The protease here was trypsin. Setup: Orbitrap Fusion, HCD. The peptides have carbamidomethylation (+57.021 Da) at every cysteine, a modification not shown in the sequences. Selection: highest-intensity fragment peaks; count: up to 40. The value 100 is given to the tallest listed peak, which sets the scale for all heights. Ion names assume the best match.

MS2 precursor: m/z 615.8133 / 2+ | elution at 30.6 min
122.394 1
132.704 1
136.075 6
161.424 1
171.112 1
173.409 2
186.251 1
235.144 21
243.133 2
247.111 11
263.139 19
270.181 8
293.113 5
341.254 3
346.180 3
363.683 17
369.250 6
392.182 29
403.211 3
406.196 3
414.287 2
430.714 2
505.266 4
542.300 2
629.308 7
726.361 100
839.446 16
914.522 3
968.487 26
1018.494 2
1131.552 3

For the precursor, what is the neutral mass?
Applying (m/z − 1.00728) × 2 yields 1229.612 Da.

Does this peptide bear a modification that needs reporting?
Nope.

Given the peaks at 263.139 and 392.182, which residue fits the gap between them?
It works out to 129.043, which fits glutamate (E) (residue mass 129.043).

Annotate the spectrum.
136.075 is imm(Y) | 235.144 is a2+ | 243.133 is int(EL) | 263.139 is b2+ | 293.113 is int(YE) | 363.683 is y6++ | 392.182 is b3+ | 403.211 is y3+ | 406.196 is int(YEL) | 505.266 is b4+ | 629.308 is y5+ | 726.361 is y6+ | 839.446 is y7+ | 968.487 is y8+ | 1131.552 is y9+

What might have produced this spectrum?
VYELPPEMPR
Reliability: 99%

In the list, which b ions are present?
b2, b3 and b4.